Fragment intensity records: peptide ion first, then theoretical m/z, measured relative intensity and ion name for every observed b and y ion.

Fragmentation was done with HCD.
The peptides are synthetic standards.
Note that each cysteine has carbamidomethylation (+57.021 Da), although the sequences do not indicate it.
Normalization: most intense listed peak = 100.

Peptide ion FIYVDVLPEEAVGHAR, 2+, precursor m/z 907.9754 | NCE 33
  965.480[100] [y9]
  261.160[29] [b2]
  1078.564[27] [y10]
  1292.659[23] [y12]
  175.119[22] [y1]
  424.223[13] [b3]
  1177.632[10] [y11]
  638.318[10] [b5]
  1391.728[10] [y13]
  610.342[8] [y6]
  1554.791[6] [y14]
  739.385[6] [y7]
  737.387[4] [b6]
  1276.646[4] [b11]

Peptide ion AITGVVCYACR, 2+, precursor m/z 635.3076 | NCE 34
  828.349[100] [y6]
  1085.487[75] [y9]
  729.281[68] [y5]
  984.439[52] [y8]
  175.119[31] [y1]
  185.128[27] [b2]
  569.250[21] [y4]
  927.418[17] [y7]
  335.150[14] [y2]
  406.187[9] [y3]
  286.176[7] [b3]
  343.198[7] [b4]
  442.266[5] [b5]
  701.365[2] [b7]
  414.678[2] [y6^2]

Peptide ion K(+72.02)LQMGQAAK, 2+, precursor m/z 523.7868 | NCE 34
  733.366[100] [y7]
  605.308[90] [y6]
  846.450[90] [y8]
  474.267[60] [y5]
  147.113[53] [y1]
  314.207[52] [b2]
  442.266[33] [b3]
  289.187[28] [y3]
  218.150[16] [y2]
  423.729[8] [y8^2]
  630.328[7] [b5]
  417.246[7] [y4]
  450.734[6] [b8^2]

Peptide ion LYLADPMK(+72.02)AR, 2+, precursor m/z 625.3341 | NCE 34
  674.365[100] [y5]
  277.155[38] [b2]
  973.514[31] [y8]
  860.429[31] [y7]
  789.392[20] [y6]
  390.239[5] [b3]
  337.686[5] [y5^2]
  175.119[5] [y1]
  1136.577[5] [y9]
  461.276[4] [b4]
  577.313[3] [y4]
  246.156[2] [y2]
  446.272[2] [y3]
  395.200[1] [y6^2]
  576.303[1] [b5]

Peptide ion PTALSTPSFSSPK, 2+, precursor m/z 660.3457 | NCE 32
  270.145[100] [b3]
  147.113[52] [y1]
  244.166[40] [y2]
  937.463[40] [y9]
  199.108[37] [b2]
  749.383[35] [y7]
  1121.584[32] [y11]
  850.430[17] [y8]
  1050.547[15] [y10]
  1222.631[12] [y12]
  375.195[11] [y7^2]
  470.261[8] [b5]
  989.494[4] [b10]
  755.393[3] [b8]
  561.295[1] [y11^2]

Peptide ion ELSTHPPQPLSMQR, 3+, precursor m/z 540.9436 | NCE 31
  731.387[100] [y6]
  521.250[67] [y4]
  175.119[48] [y1]
  527.279[36] [y9^2]
  366.197[32] [y6^2]
  890.437[26] [b8]
  1053.551[25] [y9]
  634.334[24] [y5]
  243.134[19] [b2]
  956.498[16] [y8]
  330.166[15] [b3]
  689.848[11] [y12^2]
  434.218[9] [y3]
  303.178[9] [y2]
  261.129[5] [y4^2]
  594.306[3] [b11^2]
  333.166[1] [b6^2]
  665.325[1] [b6]
  217.613[1] [y3^2]
  595.809[1] [y10^2]
  430.226[1] [y7^2]

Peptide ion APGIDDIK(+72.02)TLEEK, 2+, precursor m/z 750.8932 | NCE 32
  1162.584[100] [y9]
  226.119[87] [b3]
  715.375[83] [y12^2]
  1332.689[79] [y11]
  819.446[73] [y6]
  276.155[72] [y2]
  169.097[72] [b2]
  147.113[61] [y1]
  619.330[43] [y5]
  1047.557[43] [y8]
  405.198[33] [y3]
  518.282[30] [y4]
  339.203[26] [b4]
  932.530[25] [y7]
  882.457[19] [b8]
  682.341[14] [b7]
  569.257[13] [b6]
  1275.668[11] [y10]
  454.230[9] [b5]
  983.504[3] [b9]
  1225.631[3] [b11]
  524.282[1] [y8^2]
  441.732[1] [b8^2]

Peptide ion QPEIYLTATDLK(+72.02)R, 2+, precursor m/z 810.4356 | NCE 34
  175.119[100] [y1]
  1245.636[33] [b11]
  226.119[21] [b2]
  1445.752[18] [b12]
  375.235[9] [y2]
  916.477[7] [b8]
  845.440[6] [b7]
  355.161[6] [b3]

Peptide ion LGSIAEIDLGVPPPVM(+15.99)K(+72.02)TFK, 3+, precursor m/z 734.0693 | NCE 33
  566.807[100] [y9^2]
  518.281[75] [y8^2]
  1132.607[39] [y9]
  1035.554[35] [y8]
  938.502[33] [y7]
  147.113[23] [y1]
  1068.594[21] [b11]
  915.490[20] [y16^2]
  258.145[20] [b3]
  469.754[18] [y7^2]
  799.420[15] [b8]
  969.525[13] [b10]
  1015.548[11] [y18^2]
  742.380[11] [y5]
  171.113[9] [b2]
  294.181[7] [y2]
  395.229[7] [y3]
  841.449[6] [y6]
  298.176[6] [y4^2]
  571.309[4] [b6]
  371.229[4] [b4]

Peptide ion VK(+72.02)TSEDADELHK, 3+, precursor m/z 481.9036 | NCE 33
  300.192[100] [b2]
  641.325[88] [y5]
  284.172[88] [y2]
  827.389[58] [y7]
  712.362[54] [y6]
  526.298[46] [y4]
  401.239[45] [b3]
  1043.464[43] [y9]
  397.256[39] [y3]
  956.432[32] [y8]
  147.113[29] [y1]
  732.341[25] [b6]
  356.685[19] [y6^2]
  488.271[17] [b4]
  522.236[15] [y9^2]
  617.314[15] [b5]
  1144.512[13] [y10]
  321.166[12] [y5^2]
  201.123[11] [b3^2]
  572.759[10] [y10^2]
  672.818[6] [y11^2]
  414.198[6] [y7^2]
  478.720[5] [y8^2]
  263.653[4] [y4^2]
  803.378[3] [b7]
  309.161[2] [b5^2]
  918.405[2] [b8]
  366.674[1] [b6^2]
  402.193[1] [b7^2]

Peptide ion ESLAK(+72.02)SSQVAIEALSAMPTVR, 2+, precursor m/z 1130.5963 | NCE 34
  1258.682[100] [y12]
  472.288[60] [y4]
  1074.561[53] [y10]
  1659.873[47] [y16]
  1187.645[46] [y11]
  1357.751[46] [y13]
  761.397[45] [y7]
  175.119[44] [y1]
  945.519[40] [y9]
  1572.841[34] [y15]
  603.328[26] [y5]
  330.166[19] [b3]
  674.365[18] [y6]
  874.482[18] [y8]
  1485.809[14] [y14]
  401.203[13] [b4]
  217.082[10] [b2]
  1859.990[10] [y17]
  274.187[8] [y2]
  688.351[6] [b6]
  601.319[5] [b5]
  1002.510[5] [b9]

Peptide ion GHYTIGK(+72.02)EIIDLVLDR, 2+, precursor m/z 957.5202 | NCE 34
  195.088[100] [b2]
  1342.758[53] [y11]
  615.382[43] [y5]
  358.151[42] [b3]
  175.119[38] [y1]
  958.463[30] [b8]
  1556.889[22] [y13]
  1455.842[18] [y12]
  459.199[18] [b4]
  1085.620[14] [y9]
  1719.953[13] [y14]
  956.578[12] [y8]
  1285.736[10] [y10]
  730.409[9] [y6]
  843.493[8] [y7]
  403.230[6] [y3]
  502.298[5] [y4]
  290.146[4] [y2]
  572.283[4] [b5]
  829.420[4] [b7]
  629.304[3] [b6]
  1071.547[2] [b9]
  1299.658[1] [b11]